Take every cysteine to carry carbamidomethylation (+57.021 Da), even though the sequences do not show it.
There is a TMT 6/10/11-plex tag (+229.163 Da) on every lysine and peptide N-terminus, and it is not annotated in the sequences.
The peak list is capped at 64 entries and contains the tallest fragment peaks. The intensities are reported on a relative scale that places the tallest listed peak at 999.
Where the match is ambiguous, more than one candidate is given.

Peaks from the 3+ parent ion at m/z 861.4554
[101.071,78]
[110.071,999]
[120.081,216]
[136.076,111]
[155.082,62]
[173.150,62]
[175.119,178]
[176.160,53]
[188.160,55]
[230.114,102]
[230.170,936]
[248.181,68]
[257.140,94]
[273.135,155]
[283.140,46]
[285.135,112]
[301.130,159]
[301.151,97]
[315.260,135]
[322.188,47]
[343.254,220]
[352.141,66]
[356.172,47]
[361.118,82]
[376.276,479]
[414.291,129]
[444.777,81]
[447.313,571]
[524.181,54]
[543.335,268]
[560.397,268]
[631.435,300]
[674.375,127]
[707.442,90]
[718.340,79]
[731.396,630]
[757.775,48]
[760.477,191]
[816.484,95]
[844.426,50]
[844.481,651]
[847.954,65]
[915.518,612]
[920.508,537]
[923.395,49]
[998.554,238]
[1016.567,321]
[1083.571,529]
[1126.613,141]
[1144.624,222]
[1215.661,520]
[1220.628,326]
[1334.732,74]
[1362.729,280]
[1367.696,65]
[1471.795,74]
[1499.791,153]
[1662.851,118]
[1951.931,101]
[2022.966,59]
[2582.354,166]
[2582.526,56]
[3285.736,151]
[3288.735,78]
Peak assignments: 376.276: y1 +K, 447.313: y2 +A, 560.397: y3 +I, 631.435: y4 +A, 760.477: y5 +E, 920.508: y6 +C, 1083.571: y7 +Y, 1220.628: y8 +H, 1367.696: y9 +F, 343.254: b1 +L, 414.291: b2 +A, 543.335: b3 +E, 674.375: b4 +M, 731.396: b5 +G, 844.481: b6 +L, 915.518: b7 +A, 1016.567: b8 +T, 1144.624: b9 +Q, 1215.661: b10 +A, 1362.729: b11 +F, 1499.791: b12 +H, 1662.851: b13 +Y, 1951.931: b15 +CE, 2022.966: b16 +A, 998.554: b8-H2O, 1126.613: b9-H2O, 315.260: a1, 816.484: a6, 1334.732: a11, 1471.795: a12, 2582.354: prec, 230.114: internal TQ, 257.140: internal FH-CO, 273.135: internal HY-CO, 283.140: internal ATQ-H2O, 285.135: internal FH, 301.130: internal HY, 301.151: internal ATQ, 356.172: internal AFH, 361.118: internal CEA, 524.181: internal YCEA, 101.071: Imm-Q, 110.071: Imm-H, 120.081: Imm-F, 136.076: Imm-Y, 230.170: intact tag
Plausible peptides:
1. LAEMGLATQAFHYCEAIAK	firm
Modified residues: only the fixed ones
Monoisotopic mass: 2581.3438 Da
Share of listed intensity explained: 90%
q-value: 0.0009
Source protein: Protein transport protein Sec16A (SEC16A, O15027)
Order taken from the database: none

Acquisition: The sample was obtained from Homo sapiens. Conditions of this sample: material: esophageal biopsy; multiplexed: Barrett's esophagus, paired adjacent normal and non-Barrett's control biopsies. Peptides were produced with trypsin as the protease. Source instrument: Q Exactive HF-X. The software merged each recognised isotope cluster into one peak at charge 1.